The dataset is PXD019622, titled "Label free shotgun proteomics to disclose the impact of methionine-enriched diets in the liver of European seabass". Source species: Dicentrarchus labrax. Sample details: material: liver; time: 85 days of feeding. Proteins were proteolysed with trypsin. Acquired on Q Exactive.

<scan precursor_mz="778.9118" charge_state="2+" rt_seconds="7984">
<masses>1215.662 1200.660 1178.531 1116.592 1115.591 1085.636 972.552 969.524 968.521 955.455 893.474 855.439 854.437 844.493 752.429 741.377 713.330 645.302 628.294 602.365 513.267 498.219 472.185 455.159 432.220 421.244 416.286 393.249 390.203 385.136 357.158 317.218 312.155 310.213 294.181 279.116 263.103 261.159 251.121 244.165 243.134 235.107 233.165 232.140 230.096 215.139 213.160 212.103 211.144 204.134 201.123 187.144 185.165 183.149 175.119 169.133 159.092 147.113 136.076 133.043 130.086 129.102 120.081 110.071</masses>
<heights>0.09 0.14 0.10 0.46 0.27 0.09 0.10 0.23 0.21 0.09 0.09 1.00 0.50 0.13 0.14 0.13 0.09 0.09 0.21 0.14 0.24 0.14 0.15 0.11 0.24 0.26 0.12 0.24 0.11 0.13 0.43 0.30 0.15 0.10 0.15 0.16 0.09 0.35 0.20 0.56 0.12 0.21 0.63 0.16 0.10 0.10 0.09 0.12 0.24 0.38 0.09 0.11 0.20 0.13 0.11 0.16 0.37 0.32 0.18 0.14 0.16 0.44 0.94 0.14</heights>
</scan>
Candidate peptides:
* C[+57.0215]PVDLQLEWVLGK, probability 99%
PTMs: carbamidomethylation on C1 | Error: +1.4 ppm | Intensity explained: 27% | Backbone bonds with an ion: 9 of 12 | Protein match: Phosphoribosylformylglycinamidine synthase (pfas, A0A8C4HLA2) | Residues: 614-626 | Species: Dicentrarchus labrax | Precursor neutral mass: 1555.809 Da
Peak identities: y1-H2O 129.102, y1-NH3 130.086, a1 133.043, y1 147.113, W immonium 159.092, y2 204.134, a2 230.096, int. PVD 312.155, y3 317.218, b3 357.158, y4 416.286, b4 472.185, y5 602.365, b6 713.330, y7 844.493, b8 955.455, y8 972.552, y9 1085.636, y10 1200.660